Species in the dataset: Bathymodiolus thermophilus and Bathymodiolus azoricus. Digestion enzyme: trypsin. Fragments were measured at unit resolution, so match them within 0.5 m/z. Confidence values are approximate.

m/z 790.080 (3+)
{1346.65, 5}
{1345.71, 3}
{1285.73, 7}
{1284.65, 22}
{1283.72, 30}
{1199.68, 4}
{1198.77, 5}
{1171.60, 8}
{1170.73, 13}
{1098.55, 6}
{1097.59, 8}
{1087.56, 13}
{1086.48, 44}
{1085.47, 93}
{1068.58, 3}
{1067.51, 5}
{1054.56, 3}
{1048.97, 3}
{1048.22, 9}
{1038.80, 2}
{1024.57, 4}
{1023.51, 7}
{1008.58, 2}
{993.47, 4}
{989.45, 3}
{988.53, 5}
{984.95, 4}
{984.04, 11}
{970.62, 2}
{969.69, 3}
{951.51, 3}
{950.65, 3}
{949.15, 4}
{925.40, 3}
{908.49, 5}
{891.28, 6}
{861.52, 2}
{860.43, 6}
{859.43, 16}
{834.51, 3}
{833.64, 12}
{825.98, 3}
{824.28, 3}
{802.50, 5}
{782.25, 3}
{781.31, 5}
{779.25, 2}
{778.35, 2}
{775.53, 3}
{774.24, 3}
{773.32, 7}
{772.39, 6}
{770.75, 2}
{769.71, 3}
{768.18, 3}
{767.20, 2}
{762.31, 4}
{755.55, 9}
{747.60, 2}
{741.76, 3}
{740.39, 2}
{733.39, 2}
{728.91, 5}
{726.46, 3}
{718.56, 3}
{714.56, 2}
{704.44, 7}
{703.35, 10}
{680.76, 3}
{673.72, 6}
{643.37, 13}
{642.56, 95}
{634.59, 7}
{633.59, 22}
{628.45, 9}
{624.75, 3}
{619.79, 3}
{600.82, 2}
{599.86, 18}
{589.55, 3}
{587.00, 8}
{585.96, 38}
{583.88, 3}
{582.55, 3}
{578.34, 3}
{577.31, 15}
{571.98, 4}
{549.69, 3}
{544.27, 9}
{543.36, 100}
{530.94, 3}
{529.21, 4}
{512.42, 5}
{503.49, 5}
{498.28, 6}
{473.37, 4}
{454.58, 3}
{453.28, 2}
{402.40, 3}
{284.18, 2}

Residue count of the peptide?
Length: 21 residues.

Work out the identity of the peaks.
y4 473.37, y10++ 543.36, b10++ 585.96, y11++ 599.86, b11-H2O++ 633.59, b11++ 642.56, y6 703.35, b13++ 755.55, y7 802.50, b15++ 833.64, y8 859.43, y8 isotope 860.43, y9 988.53, y9 isotope 989.45, b9 1023.51, b9 isotope 1024.57, b19++ 1048.22, y10 1085.47, y10 isotope 1086.48, b20++ 1097.59, b10 1170.73, b10 isotope 1171.60, b11 1283.72, b11 isotope 1284.65, y12 1345.71

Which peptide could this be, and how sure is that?
DRLPQLNSVFIPEGVDDAQVR (99%)